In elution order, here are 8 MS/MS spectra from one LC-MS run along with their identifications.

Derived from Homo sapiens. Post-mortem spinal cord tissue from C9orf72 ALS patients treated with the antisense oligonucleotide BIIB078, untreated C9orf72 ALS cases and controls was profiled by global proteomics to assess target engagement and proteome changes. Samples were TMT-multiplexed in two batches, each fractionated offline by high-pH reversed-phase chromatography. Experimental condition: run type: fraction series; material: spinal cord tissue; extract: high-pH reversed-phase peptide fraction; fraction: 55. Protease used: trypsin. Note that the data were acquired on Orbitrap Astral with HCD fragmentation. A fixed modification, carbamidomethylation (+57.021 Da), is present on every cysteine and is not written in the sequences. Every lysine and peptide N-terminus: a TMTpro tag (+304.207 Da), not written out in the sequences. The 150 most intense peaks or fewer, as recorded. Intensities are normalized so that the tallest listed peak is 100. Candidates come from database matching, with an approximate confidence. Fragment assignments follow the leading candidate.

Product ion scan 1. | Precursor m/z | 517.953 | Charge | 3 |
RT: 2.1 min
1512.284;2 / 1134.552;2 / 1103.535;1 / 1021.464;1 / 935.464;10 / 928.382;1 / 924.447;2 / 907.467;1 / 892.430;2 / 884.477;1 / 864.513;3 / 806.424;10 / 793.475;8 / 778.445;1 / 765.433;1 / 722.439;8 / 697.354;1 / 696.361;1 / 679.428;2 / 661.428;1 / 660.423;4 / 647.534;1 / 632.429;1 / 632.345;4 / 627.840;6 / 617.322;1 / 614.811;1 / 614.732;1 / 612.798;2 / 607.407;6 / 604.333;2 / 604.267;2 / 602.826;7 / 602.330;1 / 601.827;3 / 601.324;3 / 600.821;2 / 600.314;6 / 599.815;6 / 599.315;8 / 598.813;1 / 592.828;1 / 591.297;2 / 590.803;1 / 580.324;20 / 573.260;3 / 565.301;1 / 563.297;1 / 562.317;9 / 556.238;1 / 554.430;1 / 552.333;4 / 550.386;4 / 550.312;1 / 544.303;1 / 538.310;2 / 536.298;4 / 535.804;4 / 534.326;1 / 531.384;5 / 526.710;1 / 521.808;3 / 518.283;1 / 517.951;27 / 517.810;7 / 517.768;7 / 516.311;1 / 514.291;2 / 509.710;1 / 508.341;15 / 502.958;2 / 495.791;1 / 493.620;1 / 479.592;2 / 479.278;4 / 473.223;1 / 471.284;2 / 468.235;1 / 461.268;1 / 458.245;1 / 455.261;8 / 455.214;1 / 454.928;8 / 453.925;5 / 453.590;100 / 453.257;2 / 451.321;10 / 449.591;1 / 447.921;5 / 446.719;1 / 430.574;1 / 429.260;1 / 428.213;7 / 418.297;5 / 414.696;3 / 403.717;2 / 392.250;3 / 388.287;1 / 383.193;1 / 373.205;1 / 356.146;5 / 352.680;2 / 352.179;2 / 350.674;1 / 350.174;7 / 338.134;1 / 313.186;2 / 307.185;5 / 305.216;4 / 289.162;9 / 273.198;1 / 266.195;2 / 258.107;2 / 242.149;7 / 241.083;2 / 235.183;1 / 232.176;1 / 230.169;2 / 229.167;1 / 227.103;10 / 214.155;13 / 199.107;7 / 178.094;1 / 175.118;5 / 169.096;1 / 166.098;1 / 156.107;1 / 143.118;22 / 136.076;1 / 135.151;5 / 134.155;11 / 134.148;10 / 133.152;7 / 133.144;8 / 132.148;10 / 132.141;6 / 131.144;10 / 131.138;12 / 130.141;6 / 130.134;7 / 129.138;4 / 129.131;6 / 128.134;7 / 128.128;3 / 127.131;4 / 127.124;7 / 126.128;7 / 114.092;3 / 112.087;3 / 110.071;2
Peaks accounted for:
ion	m/z
y1 +R	175.118
y6^2	373.205
y7 +M(ox)	892.430
y7^2	446.719
y8 +E	1021.464
y9 +L	1134.552
b1 +L	418.297
b2 +L	531.384
b3 +E	660.423
a3	632.429
prec^3	517.951
immonium R-NH3	112.087
reporter ion	126.128
reporter ion	127.124
reporter ion	127.131
reporter ion	128.128
reporter ion	128.134
reporter ion	129.131
reporter ion	129.138
reporter ion	130.134
reporter ion	130.141
reporter ion	131.138
reporter ion	131.144
reporter ion	132.141
reporter ion	132.148
reporter ion	133.144
reporter ion	133.152
reporter ion	134.148
reporter ion	134.155
reporter ion	135.151
prec^3 M+1	518.283
b3 M+1	661.428
Peptide: LLEM(ox)VREDAR 90%
Elemental formula: C59[13C]7H115N17[15N]2O21S | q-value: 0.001 | Measured neutral mass: 1550.837 Da | Order taken from the database: V5-A9

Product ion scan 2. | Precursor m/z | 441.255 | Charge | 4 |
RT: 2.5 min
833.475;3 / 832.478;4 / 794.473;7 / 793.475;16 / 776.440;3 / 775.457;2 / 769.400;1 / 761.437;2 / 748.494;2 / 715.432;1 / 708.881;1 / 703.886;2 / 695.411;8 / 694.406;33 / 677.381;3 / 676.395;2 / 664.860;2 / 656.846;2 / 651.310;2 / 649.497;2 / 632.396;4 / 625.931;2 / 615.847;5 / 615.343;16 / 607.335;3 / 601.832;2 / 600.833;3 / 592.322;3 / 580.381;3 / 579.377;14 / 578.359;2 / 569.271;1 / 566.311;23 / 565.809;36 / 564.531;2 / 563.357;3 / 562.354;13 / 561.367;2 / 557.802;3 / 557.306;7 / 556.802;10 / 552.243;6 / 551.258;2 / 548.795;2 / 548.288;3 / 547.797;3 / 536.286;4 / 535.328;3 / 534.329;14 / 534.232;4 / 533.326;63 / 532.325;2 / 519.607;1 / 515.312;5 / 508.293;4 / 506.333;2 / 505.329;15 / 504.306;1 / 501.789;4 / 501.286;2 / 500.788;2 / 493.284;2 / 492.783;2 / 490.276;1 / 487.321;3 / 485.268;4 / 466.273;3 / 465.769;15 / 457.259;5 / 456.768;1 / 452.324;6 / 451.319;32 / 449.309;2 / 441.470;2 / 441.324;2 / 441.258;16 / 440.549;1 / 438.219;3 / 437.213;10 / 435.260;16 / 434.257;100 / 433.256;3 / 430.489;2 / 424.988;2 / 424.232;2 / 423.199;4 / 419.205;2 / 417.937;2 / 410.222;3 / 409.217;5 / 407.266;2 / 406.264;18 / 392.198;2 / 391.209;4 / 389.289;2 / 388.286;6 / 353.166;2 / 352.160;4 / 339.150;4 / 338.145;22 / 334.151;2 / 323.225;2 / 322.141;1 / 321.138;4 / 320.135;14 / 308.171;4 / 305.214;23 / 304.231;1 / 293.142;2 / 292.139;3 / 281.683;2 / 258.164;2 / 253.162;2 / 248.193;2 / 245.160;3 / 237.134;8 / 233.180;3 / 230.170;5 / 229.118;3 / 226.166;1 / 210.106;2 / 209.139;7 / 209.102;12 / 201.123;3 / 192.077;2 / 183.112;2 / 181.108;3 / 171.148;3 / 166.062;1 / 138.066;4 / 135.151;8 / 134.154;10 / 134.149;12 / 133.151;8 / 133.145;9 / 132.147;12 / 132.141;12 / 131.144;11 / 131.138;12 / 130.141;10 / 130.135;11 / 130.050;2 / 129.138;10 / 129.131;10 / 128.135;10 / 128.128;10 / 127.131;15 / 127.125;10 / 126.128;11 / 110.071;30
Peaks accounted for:
ion	m/z
y1 +K	451.319
y1^2	226.166
y2 +Q	579.377
y3 +D	694.406
y4 +V	793.475
y5^2 +H	465.769
y6^2 +A	501.286
y7^2 +E	565.809
y8^2 +V	615.343
b1 +E	434.257
b2 +V	533.326
b3 +V	632.396
b4 +E	761.437
b5 +A	832.478
b6^2 +H	485.268
b8^2 +VD	592.322
y2-H2O	561.367
y2-NH3	562.354
y2-NH3^2	281.683
y3-H2O	676.395
y3-NH3	677.381
y4-H2O	775.457
y4-NH3	776.440
y5-H2O^2	456.768
y5-NH3^2	457.259
y7-H2O^2	556.802
b2-H2O	515.312
a1	406.264
a2	505.329
prec^4	441.258
internal AH-CO	181.108
internal VE-CO	201.123
internal AH	209.102
internal HV-CO	209.139
internal VE	229.118
internal HV	237.134
internal AHV	308.171
internal EAH-H2O	320.135
internal EAH	338.145
internal HVD	352.160
internal AHVD	423.199
internal VEAH	437.213
immonium H	110.071
intact tag	305.214
reporter ion	126.128
reporter ion	127.125
reporter ion	127.131
reporter ion	128.128
reporter ion	128.135
reporter ion	129.131
reporter ion	129.138
reporter ion	130.135
reporter ion	130.141
reporter ion	131.138
reporter ion	131.144
reporter ion	132.141
reporter ion	132.147
reporter ion	133.145
reporter ion	133.151
reporter ion	134.149
reporter ion	134.154
reporter ion	135.151
internal AH M+1	210.106
internal EAH-H2O M+1	321.138
internal EAH-H2O M+2	322.141
internal EAH M+1	339.150
internal HVD M+1	353.166
a1 M+1	407.266
b1 M+1	435.260
internal VEAH M+1	438.219
y1 M+1	452.324
y5^2 M+1	466.273
a2 M+1	506.333
b2 M+1	534.329
b2 M+2	535.328
y7-H2O^2 M+1	557.306
y2-NH3 M+1	563.357
y7^2 M+1	566.311
y2 M+1	580.381
y8^2 M+1	615.847
y3 M+1	695.411
y4 M+1	794.473
b5 M+1	833.475
Peptide: EVVEAHVDQK 99%
Elemental formula: C65[13C]14H130N16[15N]4O24 | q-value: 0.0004 | Measured neutral mass: 1760.991 Da | Order taken from the database: none

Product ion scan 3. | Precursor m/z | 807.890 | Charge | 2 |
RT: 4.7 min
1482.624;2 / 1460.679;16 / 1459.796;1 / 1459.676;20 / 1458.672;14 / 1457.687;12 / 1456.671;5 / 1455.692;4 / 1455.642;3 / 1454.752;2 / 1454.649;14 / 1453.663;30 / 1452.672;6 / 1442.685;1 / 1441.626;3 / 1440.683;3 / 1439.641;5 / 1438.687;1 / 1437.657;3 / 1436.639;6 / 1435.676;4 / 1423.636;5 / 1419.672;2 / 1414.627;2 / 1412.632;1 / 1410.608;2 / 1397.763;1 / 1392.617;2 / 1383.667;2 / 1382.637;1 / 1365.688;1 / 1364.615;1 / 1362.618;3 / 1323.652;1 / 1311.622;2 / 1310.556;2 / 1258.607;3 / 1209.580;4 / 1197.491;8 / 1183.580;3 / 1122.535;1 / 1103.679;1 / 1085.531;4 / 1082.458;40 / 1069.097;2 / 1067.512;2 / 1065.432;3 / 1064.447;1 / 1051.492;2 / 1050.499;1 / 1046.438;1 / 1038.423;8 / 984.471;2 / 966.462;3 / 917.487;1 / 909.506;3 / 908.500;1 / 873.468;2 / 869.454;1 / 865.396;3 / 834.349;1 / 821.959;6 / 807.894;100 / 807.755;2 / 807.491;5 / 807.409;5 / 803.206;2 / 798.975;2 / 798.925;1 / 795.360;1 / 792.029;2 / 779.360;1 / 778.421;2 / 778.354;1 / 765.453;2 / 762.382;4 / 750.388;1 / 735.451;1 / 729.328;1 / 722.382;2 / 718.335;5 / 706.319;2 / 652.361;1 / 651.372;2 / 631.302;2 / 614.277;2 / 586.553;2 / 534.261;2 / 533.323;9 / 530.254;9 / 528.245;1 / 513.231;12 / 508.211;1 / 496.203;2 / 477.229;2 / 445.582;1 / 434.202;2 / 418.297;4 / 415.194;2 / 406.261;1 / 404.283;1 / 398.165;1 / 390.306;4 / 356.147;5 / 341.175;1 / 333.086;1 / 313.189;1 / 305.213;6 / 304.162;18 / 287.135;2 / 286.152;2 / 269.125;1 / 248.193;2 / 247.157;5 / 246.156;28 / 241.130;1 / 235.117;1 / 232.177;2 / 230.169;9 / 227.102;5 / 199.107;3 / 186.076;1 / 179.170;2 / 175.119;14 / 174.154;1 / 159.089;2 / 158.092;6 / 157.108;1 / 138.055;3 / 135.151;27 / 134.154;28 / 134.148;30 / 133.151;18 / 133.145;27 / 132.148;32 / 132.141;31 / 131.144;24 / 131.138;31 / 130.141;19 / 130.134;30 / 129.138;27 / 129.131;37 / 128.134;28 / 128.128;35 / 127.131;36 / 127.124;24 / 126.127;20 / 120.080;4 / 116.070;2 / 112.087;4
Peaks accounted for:
ion	m/z
y1 +R	175.119
y2 +E	304.162
y4 +PE	530.254
y5 +T	631.302
y6 +S	718.335
y7 +F	865.396
y8^2 +C	513.231
y9 +G	1082.458
y10 +D	1197.491
b1 +L	418.297
b2 +D	533.323
b4 +GC	750.388
b6 +FS	984.471
b7 +T	1085.531
b9 +PE	1311.622
b10 +E	1440.683
y1-H2O	157.108
y1-NH3	158.092
y2-H2O	286.152
y2-NH3	287.135
y3-H2O	415.194
y5-NH3	614.277
y9-H2O	1064.447
y9-NH3	1065.432
b6-H2O	966.462
b7-H2O	1067.512
a1	390.306
a4	722.382
prec^2	807.894
internal DGC	333.086
internal PEE	356.147
immonium R-NH3	112.087
immonium F	120.080
intact tag	305.213
reporter ion	126.127
reporter ion	127.124
reporter ion	127.131
reporter ion	128.128
reporter ion	128.134
reporter ion	129.131
reporter ion	129.138
reporter ion	130.134
reporter ion	130.141
reporter ion	131.138
reporter ion	131.144
reporter ion	132.141
reporter ion	132.148
reporter ion	133.145
reporter ion	133.151
reporter ion	134.148
reporter ion	134.154
reporter ion	135.151
Peptide: LDGCFSTPEER 99%
Elemental formula: C62[13C]7H108N16[15N]2O24S | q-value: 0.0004 | Measured neutral mass: 1613.765 Da | Order taken from the database: P8-E9

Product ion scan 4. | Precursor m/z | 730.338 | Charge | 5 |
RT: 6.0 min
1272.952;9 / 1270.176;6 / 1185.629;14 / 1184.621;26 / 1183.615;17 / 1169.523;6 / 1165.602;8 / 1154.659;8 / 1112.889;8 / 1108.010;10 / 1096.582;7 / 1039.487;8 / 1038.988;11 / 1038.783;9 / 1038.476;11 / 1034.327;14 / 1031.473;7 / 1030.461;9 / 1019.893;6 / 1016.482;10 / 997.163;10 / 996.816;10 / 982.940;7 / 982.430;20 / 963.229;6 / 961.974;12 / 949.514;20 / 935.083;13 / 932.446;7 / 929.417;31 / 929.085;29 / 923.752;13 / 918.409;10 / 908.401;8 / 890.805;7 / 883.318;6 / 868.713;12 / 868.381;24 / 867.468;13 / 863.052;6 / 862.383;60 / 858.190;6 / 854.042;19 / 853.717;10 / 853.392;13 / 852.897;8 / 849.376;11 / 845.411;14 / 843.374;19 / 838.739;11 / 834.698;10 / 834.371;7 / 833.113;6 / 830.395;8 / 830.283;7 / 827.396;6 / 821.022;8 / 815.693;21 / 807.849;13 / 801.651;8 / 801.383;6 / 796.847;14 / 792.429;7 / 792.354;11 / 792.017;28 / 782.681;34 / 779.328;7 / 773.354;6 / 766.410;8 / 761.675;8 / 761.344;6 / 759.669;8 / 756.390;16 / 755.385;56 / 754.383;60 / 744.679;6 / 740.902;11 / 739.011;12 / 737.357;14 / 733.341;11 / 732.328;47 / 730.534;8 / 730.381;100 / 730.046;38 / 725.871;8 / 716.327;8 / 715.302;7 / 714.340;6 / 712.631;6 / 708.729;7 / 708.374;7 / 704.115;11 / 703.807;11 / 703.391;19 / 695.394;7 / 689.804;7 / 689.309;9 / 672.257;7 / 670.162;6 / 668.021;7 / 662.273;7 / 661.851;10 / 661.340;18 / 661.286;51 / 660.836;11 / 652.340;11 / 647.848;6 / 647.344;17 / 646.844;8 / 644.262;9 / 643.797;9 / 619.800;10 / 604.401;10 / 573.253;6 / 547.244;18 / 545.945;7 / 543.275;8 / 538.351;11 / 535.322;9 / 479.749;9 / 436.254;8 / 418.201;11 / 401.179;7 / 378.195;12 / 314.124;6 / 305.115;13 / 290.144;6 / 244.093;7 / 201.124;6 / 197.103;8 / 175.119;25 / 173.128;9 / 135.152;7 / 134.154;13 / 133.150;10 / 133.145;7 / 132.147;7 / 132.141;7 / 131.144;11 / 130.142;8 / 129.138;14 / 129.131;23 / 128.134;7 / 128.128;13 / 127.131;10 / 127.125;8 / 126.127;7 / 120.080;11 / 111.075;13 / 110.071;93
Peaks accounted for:
ion	m/z
y1 +R	175.119
y2 +D	290.144
y3 +Q	418.201
y4 +E	547.244
y5 +N	661.286
y6 +A	732.328
y7 +L	845.411
y8 +S	932.446
b1 +M	436.254
b2 +V	535.322
b4 +QE	792.429
b8^2	689.309
b10^2 +SQ	796.847
b11^2 +L	853.392
b13^2 +EE	982.430
b16^3 +LHC	792.017
b17^3 +A	815.693
b18^3 +T	849.376
b19^3 +G	868.381
b21^3 +IS	935.083
y3-NH3	401.179
y5-NH3	644.262
y6-NH3	715.302
y7-H2O	827.396
b14-NH3^2	1030.461
immonium H	110.071
reporter ion	126.127
reporter ion	127.125
reporter ion	127.131
reporter ion	128.128
reporter ion	128.134
reporter ion	129.131
reporter ion	129.138
reporter ion	130.142
reporter ion	131.144
reporter ion	132.141
reporter ion	132.147
reporter ion	133.145
reporter ion	133.150
reporter ion	134.154
reporter ion	135.152
immonium H M+1	111.075
b16^3 M+1	792.354
b19^3 M+1	868.713
b13^2 M+1	982.940
Peptide: MVQEQCCHSQLEELHCATGISLANEQDR 99%
Elemental formula: C141[13C]7H240N44[15N]2O53S4 | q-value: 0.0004 | Measured neutral mass: 3646.654 Da | Order taken from the database: Q3-E4, Q5-H8, S9-Q10, L14-C16
Likely interfering peptide: TVVTEDFSHLPPEQQR, charge 3, m/z 729.72; its peaks: b3 604.401, y6 754.383, y7 867.468, b6 949.514, b7 1096.582, b8 1183.615

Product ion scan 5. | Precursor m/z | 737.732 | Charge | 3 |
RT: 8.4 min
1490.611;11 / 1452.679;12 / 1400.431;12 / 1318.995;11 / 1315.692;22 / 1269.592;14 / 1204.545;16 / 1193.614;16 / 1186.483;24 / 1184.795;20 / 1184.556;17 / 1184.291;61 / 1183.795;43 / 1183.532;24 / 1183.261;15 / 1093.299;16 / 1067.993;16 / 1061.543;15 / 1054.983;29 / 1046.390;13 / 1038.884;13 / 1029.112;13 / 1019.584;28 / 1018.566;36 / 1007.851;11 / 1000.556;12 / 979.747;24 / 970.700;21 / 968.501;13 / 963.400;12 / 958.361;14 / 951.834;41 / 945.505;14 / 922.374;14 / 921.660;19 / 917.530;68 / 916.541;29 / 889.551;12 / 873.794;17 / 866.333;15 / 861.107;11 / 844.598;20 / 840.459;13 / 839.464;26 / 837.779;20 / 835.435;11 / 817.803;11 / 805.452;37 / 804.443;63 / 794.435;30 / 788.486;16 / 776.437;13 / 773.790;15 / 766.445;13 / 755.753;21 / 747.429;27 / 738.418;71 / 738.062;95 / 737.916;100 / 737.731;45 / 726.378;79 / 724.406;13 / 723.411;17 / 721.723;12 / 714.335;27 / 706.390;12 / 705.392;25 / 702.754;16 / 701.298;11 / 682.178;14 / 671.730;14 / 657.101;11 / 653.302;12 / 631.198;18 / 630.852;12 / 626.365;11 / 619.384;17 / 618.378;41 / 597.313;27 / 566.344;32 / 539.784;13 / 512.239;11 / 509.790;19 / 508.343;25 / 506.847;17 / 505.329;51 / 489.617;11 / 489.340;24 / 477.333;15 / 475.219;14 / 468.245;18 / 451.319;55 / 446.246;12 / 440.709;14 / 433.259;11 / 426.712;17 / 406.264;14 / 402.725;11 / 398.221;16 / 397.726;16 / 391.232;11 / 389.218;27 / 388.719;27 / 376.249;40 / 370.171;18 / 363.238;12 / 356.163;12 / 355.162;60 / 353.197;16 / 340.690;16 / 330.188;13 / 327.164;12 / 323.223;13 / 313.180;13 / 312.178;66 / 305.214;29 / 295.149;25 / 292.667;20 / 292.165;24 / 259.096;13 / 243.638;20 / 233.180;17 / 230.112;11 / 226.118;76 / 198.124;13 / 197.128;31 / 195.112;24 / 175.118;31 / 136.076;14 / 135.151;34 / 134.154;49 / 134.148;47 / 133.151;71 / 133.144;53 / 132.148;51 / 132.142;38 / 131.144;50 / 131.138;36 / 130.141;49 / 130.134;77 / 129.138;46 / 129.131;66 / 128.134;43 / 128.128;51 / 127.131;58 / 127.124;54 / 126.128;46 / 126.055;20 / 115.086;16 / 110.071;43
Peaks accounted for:
ion	m/z
y1 +K	451.319
y2 +D	566.344
y3 +C	726.378
y4 +I	839.464
y5 +E	968.501
y7 +PQ	1193.614
y7^2	597.313
b1 +A	376.249
b2 +L	489.340
b3 +E	618.378
b4 +E	747.429
b5 +G	804.443
b6 +L	917.530
b7 +T	1018.566
y6-H2O^2	539.784
b7-H2O	1000.556
prec^3	737.731
internal TPQ	327.164
internal PQE	355.162
internal PQEI	468.245
intact tag	305.214
reporter ion	126.128
reporter ion	127.124
reporter ion	127.131
reporter ion	128.128
reporter ion	128.134
reporter ion	129.131
reporter ion	129.138
reporter ion	130.134
reporter ion	130.141
reporter ion	131.138
reporter ion	131.144
reporter ion	132.142
reporter ion	132.148
reporter ion	133.144
reporter ion	133.151
reporter ion	134.148
reporter ion	134.154
reporter ion	135.151
internal PQE M+1	356.163
b3 M+1	619.384
prec^3 M+1	738.062
b5 M+1	805.452
Peptide: ALEEGLTPQEICDK 99%
Elemental formula: C83[13C]14H161N19[15N]4O32S | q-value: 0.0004 | Measured neutral mass: 2210.174 Da | Order taken from the database: P8-Q9

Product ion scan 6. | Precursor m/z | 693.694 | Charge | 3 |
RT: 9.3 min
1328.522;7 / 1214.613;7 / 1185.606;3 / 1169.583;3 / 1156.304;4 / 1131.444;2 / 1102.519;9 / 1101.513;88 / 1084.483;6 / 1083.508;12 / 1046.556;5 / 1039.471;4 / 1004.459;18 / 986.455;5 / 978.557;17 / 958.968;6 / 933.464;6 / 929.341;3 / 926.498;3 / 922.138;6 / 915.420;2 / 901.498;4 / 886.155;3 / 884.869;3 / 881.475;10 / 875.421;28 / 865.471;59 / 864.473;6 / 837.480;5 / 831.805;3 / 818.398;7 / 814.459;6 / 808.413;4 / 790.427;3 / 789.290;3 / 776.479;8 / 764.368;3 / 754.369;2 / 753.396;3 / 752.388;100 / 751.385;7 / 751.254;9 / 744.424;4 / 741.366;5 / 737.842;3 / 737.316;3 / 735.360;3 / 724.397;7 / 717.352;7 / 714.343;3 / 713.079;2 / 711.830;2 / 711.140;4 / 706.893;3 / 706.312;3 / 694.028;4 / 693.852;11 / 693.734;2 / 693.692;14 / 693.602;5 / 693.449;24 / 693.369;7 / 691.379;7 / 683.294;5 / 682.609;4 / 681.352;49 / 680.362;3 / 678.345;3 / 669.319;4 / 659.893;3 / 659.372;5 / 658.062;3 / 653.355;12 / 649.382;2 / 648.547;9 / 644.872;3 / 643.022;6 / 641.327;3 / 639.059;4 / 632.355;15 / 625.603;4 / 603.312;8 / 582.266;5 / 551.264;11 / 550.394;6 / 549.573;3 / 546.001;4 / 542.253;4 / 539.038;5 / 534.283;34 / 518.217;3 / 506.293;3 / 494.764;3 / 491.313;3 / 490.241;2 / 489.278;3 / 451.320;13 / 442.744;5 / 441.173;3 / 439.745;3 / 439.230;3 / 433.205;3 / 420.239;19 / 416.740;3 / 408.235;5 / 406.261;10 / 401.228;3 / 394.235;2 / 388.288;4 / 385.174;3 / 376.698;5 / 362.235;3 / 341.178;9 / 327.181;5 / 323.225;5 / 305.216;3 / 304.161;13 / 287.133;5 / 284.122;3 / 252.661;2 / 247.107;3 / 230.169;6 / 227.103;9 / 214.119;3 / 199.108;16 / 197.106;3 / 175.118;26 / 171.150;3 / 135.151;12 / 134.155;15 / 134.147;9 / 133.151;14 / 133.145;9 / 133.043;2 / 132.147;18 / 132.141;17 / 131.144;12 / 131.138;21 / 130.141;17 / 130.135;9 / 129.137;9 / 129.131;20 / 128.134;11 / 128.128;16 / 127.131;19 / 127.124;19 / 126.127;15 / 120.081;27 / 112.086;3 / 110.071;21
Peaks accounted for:
ion	m/z
y1 +R	175.118
y2 +E	304.161
y3 +E	433.205
y5 +GI	603.312
y6 +N	717.352
y7 +T	818.398
y8 +G	875.421
y9 +E	1004.459
y10 +P	1101.513
y10^2	551.264
b1 +D	420.239
b2 +N	534.283
b3 +F	681.352
b4 +A	752.388
b5 +L	865.471
b6 +I	978.557
y2-NH3	287.133
y9-H2O	986.455
y10-H2O	1083.508
y10-NH3	1084.483
y10-H2O^2	542.253
b4-NH3	735.360
a2	506.293
a3	653.355
a4	724.397
a5	837.480
prec^3	693.692
internal PE-CO	199.108
internal PE	227.103
internal PEG	284.122
internal PEGT	385.174
immonium R-NH3	112.086
immonium F	120.081
intact tag	305.216
reporter ion	126.127
reporter ion	127.124
reporter ion	127.131
reporter ion	128.128
reporter ion	128.134
reporter ion	129.131
reporter ion	129.137
reporter ion	130.135
reporter ion	130.141
reporter ion	131.138
reporter ion	131.144
reporter ion	132.141
reporter ion	132.147
reporter ion	133.145
reporter ion	133.151
reporter ion	134.147
reporter ion	134.155
reporter ion	135.151
prec^3 M+1	694.028
b4 M+1	753.396
y10 M+1	1102.519
Peptide: DNFALIPEGTNGIEER 99%
Elemental formula: C84[13C]7H144N22[15N]2O31 | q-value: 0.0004 | Measured neutral mass: 2078.060 Da | Order taken from the database: G12-I13

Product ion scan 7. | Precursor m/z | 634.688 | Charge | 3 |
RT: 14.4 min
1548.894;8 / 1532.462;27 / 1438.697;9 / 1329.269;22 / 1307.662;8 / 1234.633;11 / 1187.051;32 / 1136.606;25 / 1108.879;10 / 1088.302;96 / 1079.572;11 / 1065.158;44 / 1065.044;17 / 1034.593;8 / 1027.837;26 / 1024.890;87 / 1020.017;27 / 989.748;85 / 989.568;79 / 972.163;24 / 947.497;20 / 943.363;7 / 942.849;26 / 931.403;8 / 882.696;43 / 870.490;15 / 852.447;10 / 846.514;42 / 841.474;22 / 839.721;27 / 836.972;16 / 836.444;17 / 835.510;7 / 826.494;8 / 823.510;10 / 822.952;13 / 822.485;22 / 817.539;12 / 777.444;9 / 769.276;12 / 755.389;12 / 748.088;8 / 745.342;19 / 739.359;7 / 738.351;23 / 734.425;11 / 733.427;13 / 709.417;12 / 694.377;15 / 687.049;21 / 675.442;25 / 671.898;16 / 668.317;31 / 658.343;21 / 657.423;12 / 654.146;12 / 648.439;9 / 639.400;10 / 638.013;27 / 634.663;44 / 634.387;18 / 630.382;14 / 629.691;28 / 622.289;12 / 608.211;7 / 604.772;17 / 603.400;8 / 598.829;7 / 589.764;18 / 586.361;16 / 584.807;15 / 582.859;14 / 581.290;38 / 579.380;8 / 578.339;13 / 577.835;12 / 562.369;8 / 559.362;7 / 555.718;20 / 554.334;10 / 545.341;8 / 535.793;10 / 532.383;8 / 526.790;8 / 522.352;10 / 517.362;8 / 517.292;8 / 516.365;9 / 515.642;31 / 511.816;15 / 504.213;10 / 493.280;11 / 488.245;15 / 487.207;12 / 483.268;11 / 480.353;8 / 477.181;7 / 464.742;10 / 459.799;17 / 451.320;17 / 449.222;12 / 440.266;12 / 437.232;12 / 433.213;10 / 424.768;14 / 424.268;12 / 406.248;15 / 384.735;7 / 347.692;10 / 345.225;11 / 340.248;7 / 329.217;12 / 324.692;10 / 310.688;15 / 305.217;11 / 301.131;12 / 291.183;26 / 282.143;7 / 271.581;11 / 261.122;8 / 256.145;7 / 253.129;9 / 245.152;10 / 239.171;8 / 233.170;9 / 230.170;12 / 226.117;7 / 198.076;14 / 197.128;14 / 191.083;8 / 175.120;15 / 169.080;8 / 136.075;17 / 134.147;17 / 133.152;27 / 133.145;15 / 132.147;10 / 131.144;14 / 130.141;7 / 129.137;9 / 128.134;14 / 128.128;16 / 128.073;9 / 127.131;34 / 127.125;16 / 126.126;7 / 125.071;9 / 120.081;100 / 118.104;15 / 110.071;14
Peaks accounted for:
ion	m/z
y1 +R	175.120
y3 +AV	345.225
y5 +IQ	586.361
y6 +F	733.427
y7 +L	846.514
b2 +M(ox)E	581.290
b3 +L	694.377
b2-CH4SO	517.292
b4-CH4SO	777.444
immonium F	120.081
reporter ion	126.126
reporter ion	127.125
reporter ion	127.131
reporter ion	128.128
reporter ion	128.134
reporter ion	129.137
reporter ion	130.141
reporter ion	131.144
reporter ion	132.147
reporter ion	133.145
reporter ion	133.152
reporter ion	134.147
y6 M+1	734.425
Peptide: M(ox)ELFSQLFIQAVR 90%
Elemental formula: C81[13C]7H141N19[15N]2O23S | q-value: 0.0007 | Measured neutral mass: 1901.042 Da | Order taken from the database: M1-E2, F4-Q6, I9-Q10, A11-V12

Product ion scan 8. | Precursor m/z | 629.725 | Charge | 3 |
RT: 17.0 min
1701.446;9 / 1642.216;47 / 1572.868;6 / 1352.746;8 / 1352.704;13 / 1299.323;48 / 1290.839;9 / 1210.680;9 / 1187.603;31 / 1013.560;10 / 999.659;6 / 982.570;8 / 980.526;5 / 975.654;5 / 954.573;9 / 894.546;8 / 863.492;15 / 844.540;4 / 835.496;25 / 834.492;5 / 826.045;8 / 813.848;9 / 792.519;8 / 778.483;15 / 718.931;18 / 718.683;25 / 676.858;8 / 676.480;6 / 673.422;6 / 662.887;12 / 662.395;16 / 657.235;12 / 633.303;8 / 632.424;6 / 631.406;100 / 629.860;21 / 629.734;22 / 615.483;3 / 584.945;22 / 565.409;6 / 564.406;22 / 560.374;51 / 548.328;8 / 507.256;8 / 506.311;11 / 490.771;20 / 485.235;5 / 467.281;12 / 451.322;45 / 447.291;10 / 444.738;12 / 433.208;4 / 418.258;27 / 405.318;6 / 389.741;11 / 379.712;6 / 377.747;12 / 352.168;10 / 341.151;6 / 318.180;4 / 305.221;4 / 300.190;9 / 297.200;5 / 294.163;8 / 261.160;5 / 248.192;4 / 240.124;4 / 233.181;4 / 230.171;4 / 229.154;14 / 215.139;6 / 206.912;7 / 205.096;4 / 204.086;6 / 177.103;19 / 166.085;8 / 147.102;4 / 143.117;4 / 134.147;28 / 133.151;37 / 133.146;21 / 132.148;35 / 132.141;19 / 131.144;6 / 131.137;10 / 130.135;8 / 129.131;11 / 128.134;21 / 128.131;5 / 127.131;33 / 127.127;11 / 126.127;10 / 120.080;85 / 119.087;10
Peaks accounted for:
ion	m/z
y1 +K	451.322
y2 +L	564.406
y4 +DL	792.519
b2 +AA	447.291
b3 +L	560.374
b4 +A	631.406
b5 +F	778.483
b6 +G	835.496
b7 +F	982.570
b9 +LD	1210.680
a7	954.573
internal GFL	318.180
internal FGF	352.168
internal GFLD	433.208
immonium F	120.080
reporter ion	126.127
reporter ion	127.127
reporter ion	127.131
reporter ion	128.131
reporter ion	128.134
reporter ion	129.131
reporter ion	130.135
reporter ion	131.137
reporter ion	131.144
reporter ion	132.141
reporter ion	132.148
reporter ion	133.146
reporter ion	133.151
reporter ion	134.147
y2 M+1	565.409
Peptide: AALAFGFLDLLK 99%
Elemental formula: C79[13C]14H149N15[15N]4O21 | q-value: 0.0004 | Measured neutral mass: 1886.153 Da | Order taken from the database: A1-A2